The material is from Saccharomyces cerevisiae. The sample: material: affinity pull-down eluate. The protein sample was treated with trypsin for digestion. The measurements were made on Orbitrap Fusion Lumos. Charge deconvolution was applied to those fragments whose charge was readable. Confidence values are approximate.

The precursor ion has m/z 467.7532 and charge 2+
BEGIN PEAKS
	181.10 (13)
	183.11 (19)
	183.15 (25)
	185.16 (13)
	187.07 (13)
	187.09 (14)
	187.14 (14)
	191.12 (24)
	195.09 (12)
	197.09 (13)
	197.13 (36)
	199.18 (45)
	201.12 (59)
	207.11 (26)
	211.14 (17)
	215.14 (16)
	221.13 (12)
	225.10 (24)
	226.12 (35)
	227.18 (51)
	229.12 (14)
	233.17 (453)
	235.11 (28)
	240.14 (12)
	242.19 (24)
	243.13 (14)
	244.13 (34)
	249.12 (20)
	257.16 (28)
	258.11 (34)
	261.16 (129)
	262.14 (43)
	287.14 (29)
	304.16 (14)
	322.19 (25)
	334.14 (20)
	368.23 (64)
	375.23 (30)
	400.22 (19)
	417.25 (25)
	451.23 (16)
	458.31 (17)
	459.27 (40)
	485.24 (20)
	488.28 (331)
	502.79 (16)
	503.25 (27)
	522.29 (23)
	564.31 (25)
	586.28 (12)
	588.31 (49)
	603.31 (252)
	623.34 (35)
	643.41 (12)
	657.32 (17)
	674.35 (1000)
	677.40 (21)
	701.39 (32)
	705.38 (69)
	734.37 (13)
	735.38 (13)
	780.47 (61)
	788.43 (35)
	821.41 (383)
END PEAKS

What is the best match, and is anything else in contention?
LFADALER
Match confidence: near certain

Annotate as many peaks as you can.
  187.07 AD internal
  215.14 LE-CO internal
  233.17 a2
  243.13 LE internal
  258.11 ADA internal
  261.16 b2
  287.14 y2-NH3
  304.16 y2
  334.14 FAD internal
  400.22 y3-NH3
  417.25 y3
  488.28 y4
  586.28 y5-NH3
  603.31 y5
  657.32 y6-NH3
  674.35 y6
  821.41 y7

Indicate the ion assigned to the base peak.
The peak at m/z 674.35 belongs to y6, i.e. the last 6 residues (ADALER), charge 1+.

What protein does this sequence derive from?
Protein STE12 (STE12, P13574), residues 164 to 171.